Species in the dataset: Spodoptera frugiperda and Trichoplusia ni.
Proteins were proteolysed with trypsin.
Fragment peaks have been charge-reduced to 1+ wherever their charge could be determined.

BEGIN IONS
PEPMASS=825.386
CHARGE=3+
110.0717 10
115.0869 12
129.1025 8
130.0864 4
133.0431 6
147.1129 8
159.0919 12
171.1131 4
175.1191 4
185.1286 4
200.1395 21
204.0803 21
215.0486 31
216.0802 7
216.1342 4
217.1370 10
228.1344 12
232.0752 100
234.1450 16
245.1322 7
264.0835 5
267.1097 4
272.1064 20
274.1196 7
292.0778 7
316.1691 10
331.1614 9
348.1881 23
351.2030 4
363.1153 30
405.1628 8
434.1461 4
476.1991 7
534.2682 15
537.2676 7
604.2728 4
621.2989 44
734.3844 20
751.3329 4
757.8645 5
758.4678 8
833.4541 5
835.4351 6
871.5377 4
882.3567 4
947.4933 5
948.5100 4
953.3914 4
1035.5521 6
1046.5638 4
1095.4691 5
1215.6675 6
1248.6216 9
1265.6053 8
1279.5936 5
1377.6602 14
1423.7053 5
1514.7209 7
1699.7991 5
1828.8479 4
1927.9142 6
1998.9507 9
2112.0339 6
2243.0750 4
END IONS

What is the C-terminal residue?
Residue: lysine (K).

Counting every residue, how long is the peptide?
22 amino acid residues.

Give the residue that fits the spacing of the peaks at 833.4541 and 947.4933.
The gap equals 114.0392 and corresponds to asparagine (N), which has a residue mass of 114.0429.

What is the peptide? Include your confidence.
AC(+57.02)MLAVENAHESDVNVISWNSK, 99%

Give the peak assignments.
mz,ion
110.0717,immonium H
129.1025,y1-H2O+
130.0864,y1-NH3+
133.0431,immonium C(cam)
147.1129,y1+
159.0919,immonium W
171.1131,int(AV)
185.1286,int(LA)
204.0803,a2+
216.1342,y2-H2O+
217.1370,int(ML-CO)
232.0752,b2+
234.1450,y2+
245.1322,int(ML)
264.0835,int(C(+57.02)M-CO)
267.1097,int(HE)
274.1196,int(SW)
292.0778,int(C(+57.02)M)
316.1691,int(MLA)
331.1614,y3-NH3+
348.1881,y3+
363.1153,b3+
405.1628,int(C(+57.02)ML)
476.1991,b4+
534.2682,y4+
604.2728,y5-NH3+
621.2989,y5+
734.3844,y6+
757.8645,y13++
833.4541,y7+
947.4933,y8+
1046.5638,y9+
1248.6216,y11+
1377.6602,y12+
1514.7209,y13+
1699.7991,y15+
1828.8479,y16+
1927.9142,y17+
1998.9507,y18+
2112.0339,y19+
2243.0750,y20+

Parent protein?
Glutamate-rich WD repeat-containing protein 1 (LOC118272606, A0A2H1WZA0, Spodoptera frugiperda), residues 300 to 321.